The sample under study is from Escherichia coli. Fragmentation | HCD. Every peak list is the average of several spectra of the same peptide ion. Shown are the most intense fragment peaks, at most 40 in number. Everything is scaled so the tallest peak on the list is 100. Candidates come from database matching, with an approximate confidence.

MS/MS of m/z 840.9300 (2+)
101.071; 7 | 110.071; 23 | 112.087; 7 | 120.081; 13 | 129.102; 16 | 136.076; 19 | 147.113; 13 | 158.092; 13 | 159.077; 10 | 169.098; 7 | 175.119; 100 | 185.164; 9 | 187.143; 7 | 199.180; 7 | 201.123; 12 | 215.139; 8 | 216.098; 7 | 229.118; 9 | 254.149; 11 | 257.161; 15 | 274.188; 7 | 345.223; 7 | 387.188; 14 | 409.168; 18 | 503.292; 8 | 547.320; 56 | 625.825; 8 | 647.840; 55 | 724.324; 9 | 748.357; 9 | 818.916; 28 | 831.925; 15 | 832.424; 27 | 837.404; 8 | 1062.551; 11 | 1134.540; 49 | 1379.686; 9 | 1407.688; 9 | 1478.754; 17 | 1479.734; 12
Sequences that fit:
  GTLDVNQVIGDTTAVR plus a sodium ion in place of a proton (+21.982 Da), site not determined (90%)
Species: Escherichia coli
Labelled peaks: 101.071 is immonium Q; 112.087 is immonium R-NH3; 158.092 is y1-NH3; 159.077 is b2; 175.119 is y1; 187.143 is internal-TL-CO; 215.139 is internal-TL; 254.149 is b3-H2O; 257.161 is y2-NH3; 274.188 is y2; 345.223 is y3; 387.188 is internal-IGDT; 409.168 is b4; 547.320 is y5; 831.925 is precursor-H2O++; 832.424 is precursor-H2O++ isotope; 1134.540 is b11